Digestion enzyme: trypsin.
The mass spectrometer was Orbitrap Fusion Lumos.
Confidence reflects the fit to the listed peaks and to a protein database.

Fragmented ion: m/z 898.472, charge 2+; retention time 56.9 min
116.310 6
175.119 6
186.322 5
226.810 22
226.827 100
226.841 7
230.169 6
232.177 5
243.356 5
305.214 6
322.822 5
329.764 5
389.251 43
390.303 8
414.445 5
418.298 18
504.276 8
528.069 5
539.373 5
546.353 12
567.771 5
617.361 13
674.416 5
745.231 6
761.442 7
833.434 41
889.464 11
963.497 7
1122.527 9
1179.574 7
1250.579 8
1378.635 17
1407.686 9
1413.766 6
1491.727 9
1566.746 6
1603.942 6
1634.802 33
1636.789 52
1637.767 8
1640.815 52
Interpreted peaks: 175.119 -> y(1) | 389.251 -> y(3) | 504.276 -> y(4) | 617.361 -> y(5) | 833.434 -> y(7) | 1122.527 -> y(10) | 1250.579 -> y(11) | 1378.635 -> y(12) | 418.298 -> b(1) | 546.353 -> b(2) | 674.416 -> b(3) | 761.442 -> b(4) | 963.497 -> b(6) | 1179.574 -> b(8) | 1407.686 -> b(10) | 1491.727 -> b(11)-NH3 | 390.303 -> a(1) | 889.464 -> precursor-H2O++ | 305.214 -> cleaved tag
Best hit: (tmtpro)-LQQSSDSELDTLR
Match probability: 99%
Modified residues: a TMTpro tag on the N-terminus
Molecular formula: C68[13C]7H127N19[15N]2O29
Calculated mass: 1794.9284 Da
Cleavages seen: 9 of 12
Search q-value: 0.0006
Residues whose order the peaks leave open: S5-D6, S7-E8, T11-L12